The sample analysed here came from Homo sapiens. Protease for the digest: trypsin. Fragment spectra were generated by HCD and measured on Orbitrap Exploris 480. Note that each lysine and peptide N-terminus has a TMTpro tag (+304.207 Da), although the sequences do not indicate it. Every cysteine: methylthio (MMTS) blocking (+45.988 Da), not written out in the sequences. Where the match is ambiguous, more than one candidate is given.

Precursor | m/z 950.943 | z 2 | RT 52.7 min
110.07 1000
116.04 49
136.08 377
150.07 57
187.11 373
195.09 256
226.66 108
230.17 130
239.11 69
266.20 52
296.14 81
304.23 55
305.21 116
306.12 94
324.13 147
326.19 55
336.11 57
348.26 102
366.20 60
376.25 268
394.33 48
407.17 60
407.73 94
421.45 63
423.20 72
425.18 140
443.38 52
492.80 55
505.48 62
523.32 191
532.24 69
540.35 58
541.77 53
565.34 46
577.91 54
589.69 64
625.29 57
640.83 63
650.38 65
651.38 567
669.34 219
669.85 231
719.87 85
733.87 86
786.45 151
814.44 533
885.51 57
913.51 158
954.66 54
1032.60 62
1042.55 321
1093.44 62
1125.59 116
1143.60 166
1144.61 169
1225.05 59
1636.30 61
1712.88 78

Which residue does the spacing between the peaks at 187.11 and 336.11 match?
The difference is 149.00, which corresponds to cysteine (C) with methylthio (MMTS) blocking, residue mass 149.00.

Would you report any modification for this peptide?
No, none.

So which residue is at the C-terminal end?
Alanine, symbol A.

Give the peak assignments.
187.11,y2 +PA
336.11,y3 +C
376.25,b1 +A
523.32,b2 +F
651.38,b3 +Q
814.44,b4 +Y
913.51,b5 +V
1042.55,b6 +E
1143.60,b7 +T
640.83,b8^2 +H
669.34,b9^2 +G
733.87,b10^2 +E
1125.59,b7-18
348.26,a1
786.45,a4
885.51,a5
195.09,internal HG
239.11,internal TH
296.14,internal THG
306.12,internal HGE-18
324.13,internal HGE
423.20,internal HGEV
425.18,internal ETHG
110.07,imm(H)
136.08,imm(Y)
305.21,intact tag
669.85,b9^2 13C
1144.61,b7 13C

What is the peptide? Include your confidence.
AFQYVETHGEVCPA (99%)

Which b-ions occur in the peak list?
b1, b2, b3, b4, b5, b6, b7, b8, b9 and b10.

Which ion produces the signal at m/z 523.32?
What appears at m/z 523.32 is b2, namely the first 2 residues (AF), charge 1+.

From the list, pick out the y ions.
y2 and y3.

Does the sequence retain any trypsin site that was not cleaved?
None were missed.